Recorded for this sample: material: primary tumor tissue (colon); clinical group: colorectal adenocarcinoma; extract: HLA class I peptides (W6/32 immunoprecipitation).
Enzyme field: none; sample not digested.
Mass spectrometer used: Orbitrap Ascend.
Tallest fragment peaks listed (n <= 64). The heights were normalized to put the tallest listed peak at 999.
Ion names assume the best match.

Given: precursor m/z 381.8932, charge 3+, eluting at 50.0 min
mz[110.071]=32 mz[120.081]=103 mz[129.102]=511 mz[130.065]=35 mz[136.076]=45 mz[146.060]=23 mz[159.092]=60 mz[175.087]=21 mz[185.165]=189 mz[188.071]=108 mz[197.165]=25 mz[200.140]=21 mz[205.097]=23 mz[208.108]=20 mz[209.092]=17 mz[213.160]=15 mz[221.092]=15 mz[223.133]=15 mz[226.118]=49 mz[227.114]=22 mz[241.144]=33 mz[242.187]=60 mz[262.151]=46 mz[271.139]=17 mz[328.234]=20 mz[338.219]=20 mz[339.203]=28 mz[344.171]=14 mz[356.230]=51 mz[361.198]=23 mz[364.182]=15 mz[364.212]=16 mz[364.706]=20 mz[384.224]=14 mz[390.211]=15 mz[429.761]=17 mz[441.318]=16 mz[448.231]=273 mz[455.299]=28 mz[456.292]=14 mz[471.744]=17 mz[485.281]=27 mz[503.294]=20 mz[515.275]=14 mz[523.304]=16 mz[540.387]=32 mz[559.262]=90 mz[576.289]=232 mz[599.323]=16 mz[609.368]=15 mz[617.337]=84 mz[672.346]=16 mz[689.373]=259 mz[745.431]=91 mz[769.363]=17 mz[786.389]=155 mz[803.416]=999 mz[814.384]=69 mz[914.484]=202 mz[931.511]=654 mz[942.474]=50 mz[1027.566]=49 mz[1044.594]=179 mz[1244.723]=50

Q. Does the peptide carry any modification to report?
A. No.

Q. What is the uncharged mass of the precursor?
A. 1142.658 Da, obtained as 3 × (m/z − 1.00728).

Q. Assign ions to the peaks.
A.
y1 +W: 205.097
y2 +R: 361.198
y3 +S: 448.231
y4 +Q: 576.289
y5 +L: 689.373
y6 +N: 803.416
y7 +K: 931.511
y8 +I: 1044.594
b2 +VI: 213.160
b4 +KN: 455.299
y2-NH3: 344.171
y4-NH3: 559.262
y5-NH3: 672.346
y6-NH3: 786.389
y7-NH3: 914.484
y8-NH3: 1027.566
a2: 185.165
internal-IK: 242.187
internal-IKN: 356.230
internal-LQSR: 485.281
Imm-W: 159.092

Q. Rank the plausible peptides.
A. VIKNLQSRW 99%

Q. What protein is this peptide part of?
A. Telomere-associated protein RIF1 (RIF1, Q5UIP0), residues 2455 to 2463.

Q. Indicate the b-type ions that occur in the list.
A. b2 and b4.

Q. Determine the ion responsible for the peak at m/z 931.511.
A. The signal at m/z 931.511 corresponds to y7, namely the last 7 residues (KNLQSRW), charge 1+.

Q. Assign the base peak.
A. The ion observed at m/z 803.416 is y6. It represents the last 6 residues (NLQSRW), charge 1+.